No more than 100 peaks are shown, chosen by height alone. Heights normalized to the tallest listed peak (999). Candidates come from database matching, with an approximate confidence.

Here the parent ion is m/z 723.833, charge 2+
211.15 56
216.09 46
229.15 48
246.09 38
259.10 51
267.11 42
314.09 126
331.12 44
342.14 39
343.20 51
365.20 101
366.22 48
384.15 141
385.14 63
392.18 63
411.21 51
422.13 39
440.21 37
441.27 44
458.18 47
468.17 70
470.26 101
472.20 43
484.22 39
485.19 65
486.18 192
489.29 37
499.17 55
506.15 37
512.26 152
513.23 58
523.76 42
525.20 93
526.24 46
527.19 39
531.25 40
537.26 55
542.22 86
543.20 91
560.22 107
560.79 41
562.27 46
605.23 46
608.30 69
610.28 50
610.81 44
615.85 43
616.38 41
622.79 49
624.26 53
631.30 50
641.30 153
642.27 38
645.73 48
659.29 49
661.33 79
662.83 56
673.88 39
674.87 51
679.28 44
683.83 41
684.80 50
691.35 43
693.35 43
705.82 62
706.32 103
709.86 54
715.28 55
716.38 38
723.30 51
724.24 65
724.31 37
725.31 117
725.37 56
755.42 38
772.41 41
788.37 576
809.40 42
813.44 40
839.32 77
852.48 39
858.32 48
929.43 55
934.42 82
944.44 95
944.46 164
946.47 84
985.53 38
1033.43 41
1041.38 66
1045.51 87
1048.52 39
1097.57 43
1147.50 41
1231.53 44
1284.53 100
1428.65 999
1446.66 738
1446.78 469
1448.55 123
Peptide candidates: {"QSDATGVFEFW[+3.9949]R": "fairly confident"}
Modifications: oxidation to kynurenine on W11 | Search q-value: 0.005 | Neutral mass: 1445.651 Da
Marked peaks:
| m/z | ion |
|---|---|
| 512.26 | y3 |
| 641.30 | y4 |
| 788.37 | y5 |
| 944.46 | y7 |
| 1045.51 | y8 |
| 216.09 | b2 |
| 331.12 | b3 |
| 560.22 | b6 |
| 659.29 | b7 |
| 624.26 | y4-NH3 |
| 314.09 | b3-NH3 |
| 384.15 | b4-H2O |
| 385.14 | b4-NH3 |
| 485.19 | b5-H2O |
| 486.18 | b5-NH3 |
| 542.22 | b6-H2O |
| 543.20 | b6-NH3 |
| 642.27 | b7-NH3 |
| 631.30 | a7 |

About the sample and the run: Biological source: Akkermansia muciniphila ATCC BAA-835. Conditions of this sample: strain: ATCC BAA-835; treatment: monoculture; medium: BHI base medium; material: cell pellet; time: 24 h. Protein digestion was performed with trypsin. Instrument = timsTOF Pro.